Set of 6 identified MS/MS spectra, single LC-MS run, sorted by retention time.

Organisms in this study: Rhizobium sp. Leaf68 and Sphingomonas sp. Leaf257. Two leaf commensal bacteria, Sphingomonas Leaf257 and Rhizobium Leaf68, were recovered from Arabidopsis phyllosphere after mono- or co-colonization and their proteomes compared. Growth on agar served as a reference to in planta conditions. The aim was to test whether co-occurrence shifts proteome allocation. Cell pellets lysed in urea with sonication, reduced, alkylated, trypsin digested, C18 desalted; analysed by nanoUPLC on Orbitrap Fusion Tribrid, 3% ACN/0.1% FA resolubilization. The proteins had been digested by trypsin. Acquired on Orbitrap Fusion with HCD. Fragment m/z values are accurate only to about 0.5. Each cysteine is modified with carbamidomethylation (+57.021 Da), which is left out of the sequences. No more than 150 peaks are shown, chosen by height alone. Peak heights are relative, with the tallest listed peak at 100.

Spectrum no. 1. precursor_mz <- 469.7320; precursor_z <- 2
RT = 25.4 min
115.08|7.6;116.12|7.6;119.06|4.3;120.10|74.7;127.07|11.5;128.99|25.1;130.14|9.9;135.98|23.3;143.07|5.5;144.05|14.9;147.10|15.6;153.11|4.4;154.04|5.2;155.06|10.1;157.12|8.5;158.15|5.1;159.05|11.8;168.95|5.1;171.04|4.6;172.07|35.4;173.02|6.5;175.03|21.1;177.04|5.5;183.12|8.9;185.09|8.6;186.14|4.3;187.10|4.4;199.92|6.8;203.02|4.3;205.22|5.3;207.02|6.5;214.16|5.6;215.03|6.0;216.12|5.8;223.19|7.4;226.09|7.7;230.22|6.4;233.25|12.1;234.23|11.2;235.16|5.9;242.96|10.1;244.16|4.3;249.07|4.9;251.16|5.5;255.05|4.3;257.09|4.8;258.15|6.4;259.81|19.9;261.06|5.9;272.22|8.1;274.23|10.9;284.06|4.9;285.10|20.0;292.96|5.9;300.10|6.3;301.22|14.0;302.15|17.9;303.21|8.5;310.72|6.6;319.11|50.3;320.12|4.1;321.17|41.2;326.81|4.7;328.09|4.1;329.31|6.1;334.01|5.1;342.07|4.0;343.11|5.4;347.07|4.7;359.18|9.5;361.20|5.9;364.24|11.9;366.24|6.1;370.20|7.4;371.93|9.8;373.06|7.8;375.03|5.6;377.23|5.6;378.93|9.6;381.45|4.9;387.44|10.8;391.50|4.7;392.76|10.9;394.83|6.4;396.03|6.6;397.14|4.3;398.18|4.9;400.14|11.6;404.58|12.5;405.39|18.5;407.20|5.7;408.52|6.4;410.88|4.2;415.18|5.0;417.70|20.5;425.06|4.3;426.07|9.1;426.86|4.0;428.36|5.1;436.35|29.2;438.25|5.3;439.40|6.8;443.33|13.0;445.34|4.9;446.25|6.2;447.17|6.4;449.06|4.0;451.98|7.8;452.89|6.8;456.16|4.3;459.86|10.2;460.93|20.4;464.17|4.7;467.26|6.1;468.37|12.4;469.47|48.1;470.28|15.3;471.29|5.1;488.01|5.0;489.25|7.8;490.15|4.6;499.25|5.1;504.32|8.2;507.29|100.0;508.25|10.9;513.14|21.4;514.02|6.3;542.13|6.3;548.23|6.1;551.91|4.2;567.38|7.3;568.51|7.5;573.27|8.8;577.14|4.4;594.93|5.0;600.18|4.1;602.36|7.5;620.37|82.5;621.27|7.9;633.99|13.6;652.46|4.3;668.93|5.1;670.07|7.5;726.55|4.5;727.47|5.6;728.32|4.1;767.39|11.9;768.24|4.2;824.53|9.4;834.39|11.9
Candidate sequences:
* NGFIADSSK (99%)
Mass error: -1.1 ppm
Ions assigned:
120.10 → immonium F
144.05 → a2
147.10 → y1
154.04 → b2-H2O
155.06 → b2-NH3
172.07 → b2
301.22 → b3-H2O
302.15 → b3-NH3
319.11 → b3
321.17 → y3
415.18 → b4-NH3
436.35 → y4
460.93 → precursor-H2O 2+
489.25 → y5-H2O
507.29 → y5
508.25 → y5 iso1
620.37 → y6
621.27 → y6 iso1
767.39 → y7
768.24 → y7 iso1
824.53 → y8

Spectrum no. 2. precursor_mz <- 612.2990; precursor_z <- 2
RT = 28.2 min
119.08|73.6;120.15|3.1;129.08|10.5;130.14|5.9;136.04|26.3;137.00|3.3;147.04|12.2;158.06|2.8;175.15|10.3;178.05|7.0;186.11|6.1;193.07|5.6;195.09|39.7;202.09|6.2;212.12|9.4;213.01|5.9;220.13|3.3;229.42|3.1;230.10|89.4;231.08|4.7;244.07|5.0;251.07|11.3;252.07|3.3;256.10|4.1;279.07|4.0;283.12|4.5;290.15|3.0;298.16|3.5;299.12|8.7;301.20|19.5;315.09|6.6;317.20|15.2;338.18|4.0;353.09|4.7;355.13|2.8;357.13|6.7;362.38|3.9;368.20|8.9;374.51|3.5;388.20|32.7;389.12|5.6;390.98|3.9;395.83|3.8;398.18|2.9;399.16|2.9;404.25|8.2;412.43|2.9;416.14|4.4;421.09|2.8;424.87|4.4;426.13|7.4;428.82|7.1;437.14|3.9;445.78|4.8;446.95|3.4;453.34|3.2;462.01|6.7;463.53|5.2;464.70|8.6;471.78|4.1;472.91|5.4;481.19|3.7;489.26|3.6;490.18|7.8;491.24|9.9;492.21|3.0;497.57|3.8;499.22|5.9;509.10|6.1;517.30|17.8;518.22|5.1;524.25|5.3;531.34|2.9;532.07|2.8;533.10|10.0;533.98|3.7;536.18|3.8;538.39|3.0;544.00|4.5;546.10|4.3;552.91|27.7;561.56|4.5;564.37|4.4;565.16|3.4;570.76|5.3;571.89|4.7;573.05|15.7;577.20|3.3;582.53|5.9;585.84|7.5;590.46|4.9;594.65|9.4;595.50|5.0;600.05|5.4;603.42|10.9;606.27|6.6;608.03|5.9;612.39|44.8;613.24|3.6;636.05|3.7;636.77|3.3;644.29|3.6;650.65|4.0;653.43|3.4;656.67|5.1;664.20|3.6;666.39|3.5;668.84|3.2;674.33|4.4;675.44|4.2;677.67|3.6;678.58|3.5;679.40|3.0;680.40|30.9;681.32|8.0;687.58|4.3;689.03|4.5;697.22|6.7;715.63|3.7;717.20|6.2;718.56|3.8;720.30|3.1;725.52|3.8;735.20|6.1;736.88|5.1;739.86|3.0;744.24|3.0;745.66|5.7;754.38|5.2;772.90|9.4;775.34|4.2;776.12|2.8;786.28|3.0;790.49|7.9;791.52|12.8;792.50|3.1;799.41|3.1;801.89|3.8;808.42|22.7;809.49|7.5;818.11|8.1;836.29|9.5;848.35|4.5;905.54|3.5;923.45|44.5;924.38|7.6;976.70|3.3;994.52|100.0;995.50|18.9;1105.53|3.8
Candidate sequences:
* TQADQYEAGLK (99%)
Mass error: +0.4 ppm
Ions assigned:
129.08 → y1-H2O
136.04 → immonium Y
147.04 → y1
202.09 → a2
212.12 → b2-H2O
230.10 → b2
283.12 → b3-H2O
299.12 → y3-H2O
301.20 → b3
317.20 → y3
388.20 → y4
389.12 → y4 iso1
398.18 → b4-H2O
399.16 → b4-NH3
416.14 → b4
517.30 → y5
518.22 → y5 iso1
552.91 → y10-H2O 2+
603.42 → precursor-H2O 2+
680.40 → y6
681.32 → y6 iso1
808.42 → y7
809.49 → y7 iso1
836.29 → b7
923.45 → y8
924.38 → y8 iso1
994.52 → y9
995.50 → y9 iso1
1105.53 → y10-NH3

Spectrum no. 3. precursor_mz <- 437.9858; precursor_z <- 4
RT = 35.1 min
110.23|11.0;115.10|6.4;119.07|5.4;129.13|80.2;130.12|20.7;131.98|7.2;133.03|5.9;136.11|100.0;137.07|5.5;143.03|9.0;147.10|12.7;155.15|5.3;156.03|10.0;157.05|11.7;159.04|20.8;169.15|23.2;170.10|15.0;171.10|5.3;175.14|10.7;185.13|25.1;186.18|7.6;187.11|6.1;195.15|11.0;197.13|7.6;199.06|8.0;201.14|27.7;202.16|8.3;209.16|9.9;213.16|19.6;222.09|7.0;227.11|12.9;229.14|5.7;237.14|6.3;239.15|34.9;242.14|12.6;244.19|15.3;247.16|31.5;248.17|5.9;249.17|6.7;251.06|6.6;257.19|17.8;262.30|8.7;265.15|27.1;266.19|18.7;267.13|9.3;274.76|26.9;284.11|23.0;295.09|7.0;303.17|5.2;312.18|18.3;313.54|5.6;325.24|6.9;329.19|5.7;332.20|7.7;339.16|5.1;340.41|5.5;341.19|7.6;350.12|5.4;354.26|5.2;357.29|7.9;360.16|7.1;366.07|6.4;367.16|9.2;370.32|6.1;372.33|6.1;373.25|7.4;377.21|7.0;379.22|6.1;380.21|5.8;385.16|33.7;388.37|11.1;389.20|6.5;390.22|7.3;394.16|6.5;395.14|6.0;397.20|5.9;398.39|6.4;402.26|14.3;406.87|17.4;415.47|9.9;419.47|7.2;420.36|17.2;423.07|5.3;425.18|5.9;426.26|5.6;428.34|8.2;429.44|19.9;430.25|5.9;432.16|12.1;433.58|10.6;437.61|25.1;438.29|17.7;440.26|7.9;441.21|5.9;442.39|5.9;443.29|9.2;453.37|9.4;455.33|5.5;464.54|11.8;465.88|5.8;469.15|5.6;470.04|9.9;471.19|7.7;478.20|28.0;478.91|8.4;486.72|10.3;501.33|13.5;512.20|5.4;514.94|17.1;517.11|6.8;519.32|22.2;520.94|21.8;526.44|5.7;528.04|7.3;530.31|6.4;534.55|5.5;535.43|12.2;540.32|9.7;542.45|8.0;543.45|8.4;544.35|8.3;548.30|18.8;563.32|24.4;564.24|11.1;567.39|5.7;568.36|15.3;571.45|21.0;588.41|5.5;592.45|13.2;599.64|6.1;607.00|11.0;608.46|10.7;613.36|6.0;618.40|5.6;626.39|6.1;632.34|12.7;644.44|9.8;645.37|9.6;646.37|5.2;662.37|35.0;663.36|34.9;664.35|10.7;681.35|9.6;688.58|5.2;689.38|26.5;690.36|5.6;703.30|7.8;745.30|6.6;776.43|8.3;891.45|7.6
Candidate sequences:
* EYLKKPVDIDYTHK (99%)
Mass error: -0.2 ppm
Ions assigned:
129.13 → y1-H2O
136.11 → immonium Y
147.10 → y1
284.11 → y2
367.16 → y3-H2O
385.16 → y3
548.30 → y4
608.46 → y10 2+
662.37 → b5
776.43 → y6
891.45 → y7

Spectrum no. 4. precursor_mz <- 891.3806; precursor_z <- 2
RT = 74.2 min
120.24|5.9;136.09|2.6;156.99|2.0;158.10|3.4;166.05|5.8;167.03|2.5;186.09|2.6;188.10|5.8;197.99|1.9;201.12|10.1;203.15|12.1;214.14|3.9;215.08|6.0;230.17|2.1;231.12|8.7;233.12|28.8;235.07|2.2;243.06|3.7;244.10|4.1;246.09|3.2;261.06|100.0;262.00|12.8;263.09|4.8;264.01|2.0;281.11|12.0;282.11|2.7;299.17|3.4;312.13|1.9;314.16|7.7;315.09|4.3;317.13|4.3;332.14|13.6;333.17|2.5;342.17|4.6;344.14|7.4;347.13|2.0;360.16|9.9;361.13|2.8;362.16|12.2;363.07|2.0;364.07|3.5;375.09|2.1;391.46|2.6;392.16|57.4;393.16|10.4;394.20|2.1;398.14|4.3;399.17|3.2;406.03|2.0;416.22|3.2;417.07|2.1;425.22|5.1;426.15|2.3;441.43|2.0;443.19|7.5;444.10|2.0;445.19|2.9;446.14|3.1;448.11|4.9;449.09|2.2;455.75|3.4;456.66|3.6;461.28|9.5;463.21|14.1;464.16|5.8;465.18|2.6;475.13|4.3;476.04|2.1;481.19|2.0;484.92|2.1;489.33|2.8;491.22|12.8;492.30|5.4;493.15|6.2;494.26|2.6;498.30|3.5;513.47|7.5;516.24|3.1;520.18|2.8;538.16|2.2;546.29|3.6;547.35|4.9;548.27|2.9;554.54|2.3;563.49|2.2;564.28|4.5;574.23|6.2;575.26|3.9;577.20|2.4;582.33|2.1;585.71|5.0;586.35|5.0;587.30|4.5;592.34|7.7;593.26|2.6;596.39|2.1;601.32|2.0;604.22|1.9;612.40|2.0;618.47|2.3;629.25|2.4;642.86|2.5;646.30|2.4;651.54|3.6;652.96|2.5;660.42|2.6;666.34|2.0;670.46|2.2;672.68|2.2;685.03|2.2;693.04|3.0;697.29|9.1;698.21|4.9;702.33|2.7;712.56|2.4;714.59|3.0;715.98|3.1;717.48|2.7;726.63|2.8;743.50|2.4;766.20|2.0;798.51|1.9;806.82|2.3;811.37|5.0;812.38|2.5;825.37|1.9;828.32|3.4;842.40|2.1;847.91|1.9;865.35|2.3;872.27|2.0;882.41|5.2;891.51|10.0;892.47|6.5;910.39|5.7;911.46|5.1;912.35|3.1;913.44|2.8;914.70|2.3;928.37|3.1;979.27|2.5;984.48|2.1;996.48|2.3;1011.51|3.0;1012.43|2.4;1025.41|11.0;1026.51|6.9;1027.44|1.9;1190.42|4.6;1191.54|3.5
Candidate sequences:
* MEMVTPPSHYDNVDF (99%)
Mass error: +1.7 ppm
Ions assigned:
136.09 → immonium Y
166.05 → y1
233.12 → a2
243.06 → b2-H2O
261.06 → b2
281.11 → y2
362.16 → y3-H2O
363.07 → y3-H2O iso1
392.16 → b3
393.16 → b3 iso1
463.21 → a4
491.22 → b4
492.30 → b4 iso1
494.26 → y4
564.28 → a5
574.23 → b5-H2O
996.48 → y8

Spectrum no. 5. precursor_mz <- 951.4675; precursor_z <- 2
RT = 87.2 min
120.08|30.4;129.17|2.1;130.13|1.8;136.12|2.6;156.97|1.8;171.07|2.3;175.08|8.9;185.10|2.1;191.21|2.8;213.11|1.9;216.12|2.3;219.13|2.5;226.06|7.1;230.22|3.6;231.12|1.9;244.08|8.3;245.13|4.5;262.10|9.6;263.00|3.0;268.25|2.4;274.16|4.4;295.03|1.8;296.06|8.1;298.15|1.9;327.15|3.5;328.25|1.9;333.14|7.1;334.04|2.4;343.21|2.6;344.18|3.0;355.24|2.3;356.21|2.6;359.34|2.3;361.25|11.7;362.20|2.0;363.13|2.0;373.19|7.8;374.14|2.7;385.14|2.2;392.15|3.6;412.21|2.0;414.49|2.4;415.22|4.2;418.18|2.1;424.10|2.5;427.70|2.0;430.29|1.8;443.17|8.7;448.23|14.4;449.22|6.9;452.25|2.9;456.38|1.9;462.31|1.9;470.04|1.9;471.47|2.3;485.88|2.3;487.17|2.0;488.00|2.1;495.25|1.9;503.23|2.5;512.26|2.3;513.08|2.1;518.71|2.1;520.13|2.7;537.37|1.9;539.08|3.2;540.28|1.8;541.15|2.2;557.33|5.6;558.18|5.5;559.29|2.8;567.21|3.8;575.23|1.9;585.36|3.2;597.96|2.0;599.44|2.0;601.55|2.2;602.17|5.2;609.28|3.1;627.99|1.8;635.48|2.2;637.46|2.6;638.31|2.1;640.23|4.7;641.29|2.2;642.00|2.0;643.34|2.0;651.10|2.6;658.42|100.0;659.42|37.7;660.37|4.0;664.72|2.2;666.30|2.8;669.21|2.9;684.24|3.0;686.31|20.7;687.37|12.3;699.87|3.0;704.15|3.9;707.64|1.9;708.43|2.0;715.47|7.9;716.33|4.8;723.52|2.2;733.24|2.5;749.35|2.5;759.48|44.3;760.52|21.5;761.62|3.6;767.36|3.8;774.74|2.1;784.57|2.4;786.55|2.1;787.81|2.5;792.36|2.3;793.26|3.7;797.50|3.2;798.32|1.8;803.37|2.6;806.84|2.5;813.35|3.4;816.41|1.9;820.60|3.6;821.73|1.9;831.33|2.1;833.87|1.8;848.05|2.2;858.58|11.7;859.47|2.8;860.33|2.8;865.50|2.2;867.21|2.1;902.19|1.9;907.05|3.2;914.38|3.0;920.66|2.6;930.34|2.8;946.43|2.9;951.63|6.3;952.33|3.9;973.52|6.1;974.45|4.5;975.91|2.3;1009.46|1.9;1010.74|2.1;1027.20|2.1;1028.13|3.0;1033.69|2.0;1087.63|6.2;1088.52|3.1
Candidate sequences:
* (pyro)-QIAFNEENDVTPLSSVR (99%)
Mass error: +2.0 ppm
Ions assigned:
120.08 → immonium F
175.08 → y1
268.25 → a3
274.16 → y2
296.06 → b3
343.21 → y3-H2O
344.18 → y3-NH3
361.25 → y3
362.20 → y3 iso1
415.22 → a4
443.17 → b4
448.23 → y4
557.33 → b5
658.42 → y6
659.42 → y6 iso1
669.21 → b6-NH3
686.31 → b6
759.48 → y7
760.52 → y7 iso1
858.58 → y8
859.47 → y8 iso1
973.52 → y9
974.45 → y9 iso1
1087.63 → y10
1088.52 → y10 iso1

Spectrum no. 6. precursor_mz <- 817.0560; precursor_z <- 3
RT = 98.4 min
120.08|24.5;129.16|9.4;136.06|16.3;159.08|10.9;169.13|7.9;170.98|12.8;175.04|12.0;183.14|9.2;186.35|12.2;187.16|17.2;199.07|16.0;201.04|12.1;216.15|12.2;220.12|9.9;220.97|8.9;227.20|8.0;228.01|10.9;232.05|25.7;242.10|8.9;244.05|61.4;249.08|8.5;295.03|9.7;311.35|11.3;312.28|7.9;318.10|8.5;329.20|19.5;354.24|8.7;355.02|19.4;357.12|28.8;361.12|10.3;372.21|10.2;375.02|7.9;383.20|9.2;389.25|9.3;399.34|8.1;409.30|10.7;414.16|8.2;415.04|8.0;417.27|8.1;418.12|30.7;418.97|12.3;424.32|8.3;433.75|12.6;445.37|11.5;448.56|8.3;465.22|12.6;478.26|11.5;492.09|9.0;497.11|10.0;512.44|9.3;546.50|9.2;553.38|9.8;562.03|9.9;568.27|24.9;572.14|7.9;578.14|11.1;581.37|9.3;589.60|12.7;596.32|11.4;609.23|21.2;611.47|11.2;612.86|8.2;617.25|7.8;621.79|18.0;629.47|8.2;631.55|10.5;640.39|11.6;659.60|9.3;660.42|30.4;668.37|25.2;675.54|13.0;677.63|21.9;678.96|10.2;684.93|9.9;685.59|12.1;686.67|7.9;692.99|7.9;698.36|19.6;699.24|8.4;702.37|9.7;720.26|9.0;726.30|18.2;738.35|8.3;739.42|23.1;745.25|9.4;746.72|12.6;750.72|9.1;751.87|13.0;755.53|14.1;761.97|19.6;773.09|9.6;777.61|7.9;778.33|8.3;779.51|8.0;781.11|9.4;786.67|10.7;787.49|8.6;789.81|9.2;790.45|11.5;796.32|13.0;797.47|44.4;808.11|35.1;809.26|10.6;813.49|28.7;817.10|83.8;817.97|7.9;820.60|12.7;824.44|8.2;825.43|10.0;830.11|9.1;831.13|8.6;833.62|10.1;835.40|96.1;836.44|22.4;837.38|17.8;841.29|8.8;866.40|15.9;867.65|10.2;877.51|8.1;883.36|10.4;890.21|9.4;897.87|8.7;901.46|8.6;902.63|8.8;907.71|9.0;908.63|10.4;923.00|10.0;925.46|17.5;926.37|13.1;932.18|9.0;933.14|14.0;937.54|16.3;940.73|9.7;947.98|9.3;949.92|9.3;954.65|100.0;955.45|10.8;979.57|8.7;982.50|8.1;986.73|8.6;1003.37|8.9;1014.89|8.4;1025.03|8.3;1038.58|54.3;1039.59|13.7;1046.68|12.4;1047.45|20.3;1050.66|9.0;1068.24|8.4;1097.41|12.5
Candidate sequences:
* DAGLPVRDISEVTNFPEMMDGR (99%)
Mass error: +2.0 ppm
Ions assigned:
120.08 → immonium F
159.08 → a2
169.13 → b2-H2O
175.04 → y1
232.05 → y2
244.05 → b3
357.12 → b4
418.12 → y7 2+
478.26 → y4
609.23 → y5
720.26 → y6-H2O
738.35 → y6
808.11 → b15 2+
813.49 → y14 2+
824.44 → b8
835.40 → y7
836.44 → y7 iso1
937.54 → b9